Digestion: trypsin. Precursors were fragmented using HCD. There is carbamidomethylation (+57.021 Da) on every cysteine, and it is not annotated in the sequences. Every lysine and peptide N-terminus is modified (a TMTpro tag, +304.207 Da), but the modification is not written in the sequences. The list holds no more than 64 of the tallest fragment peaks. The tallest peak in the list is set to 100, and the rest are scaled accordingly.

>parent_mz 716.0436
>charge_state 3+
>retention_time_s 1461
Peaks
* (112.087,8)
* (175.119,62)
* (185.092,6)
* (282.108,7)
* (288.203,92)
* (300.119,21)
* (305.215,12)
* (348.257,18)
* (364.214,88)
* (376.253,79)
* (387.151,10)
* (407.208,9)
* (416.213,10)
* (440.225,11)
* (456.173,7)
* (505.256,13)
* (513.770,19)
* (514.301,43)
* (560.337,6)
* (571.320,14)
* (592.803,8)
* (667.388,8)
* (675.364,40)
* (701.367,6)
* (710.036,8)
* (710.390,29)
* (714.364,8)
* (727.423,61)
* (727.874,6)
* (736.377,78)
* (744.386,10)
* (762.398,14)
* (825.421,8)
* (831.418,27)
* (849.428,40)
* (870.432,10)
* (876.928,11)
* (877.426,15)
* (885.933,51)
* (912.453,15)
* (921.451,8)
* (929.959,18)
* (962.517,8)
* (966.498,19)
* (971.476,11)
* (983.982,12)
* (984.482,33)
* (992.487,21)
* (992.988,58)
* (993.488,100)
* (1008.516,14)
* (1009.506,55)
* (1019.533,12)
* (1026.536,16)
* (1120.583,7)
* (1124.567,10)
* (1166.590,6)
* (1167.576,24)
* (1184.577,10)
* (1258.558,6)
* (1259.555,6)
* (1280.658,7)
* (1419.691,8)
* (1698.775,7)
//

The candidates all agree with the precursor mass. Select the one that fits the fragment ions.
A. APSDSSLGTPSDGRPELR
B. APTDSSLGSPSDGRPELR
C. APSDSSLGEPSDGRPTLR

APSDSSLGTPSDGRPELR (A).

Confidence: firm, 99%
Matched peaks: imm. R-NH3 at 112.09 | y1 at 175.12 | PS internal at 185.09 | PSD-H2O internal at 282.11 | y2 at 288.20 | PSD internal at 300.12 | cleaved tag at 305.22 | a1 at 348.26 | y6^2 at 364.21 | b1 at 376.25 | PSDS internal at 387.15 | GRPE internal at 440.23 | y9-NH3^2 at 505.26 | y9^2 at 513.77 | y4 at 514.30 | b3 at 560.34 | y11^2 at 592.80 | b4 at 675.36 | parent-H2O^3 at 710.04 | y6-NH3 at 710.39 | y6 at 727.42 | y14^2 at 736.38 | b5-H2O at 744.39 | b5 at 762.40 | y7-NH3 at 825.42 | b6-H2O at 831.42 | b6 at 849.43 | y17-H2O^2 at 876.93 | y17-NH3^2 at 877.43 | y17^2 at 885.93 | y8-NH3 at 912.45 | b16-NH3^2 at 921.45 | b16^2 at 929.96 | b7 at 962.52 | y9-H2O at 1008.52 | y9-NH3 at 1009.51 | b8 at 1019.53 | y9 at 1026.54 | b9 at 1120.58 | y11-H2O at 1166.59 | y11-NH3 at 1167.58 | y12-NH3 at 1280.66 | b12 at 1419.69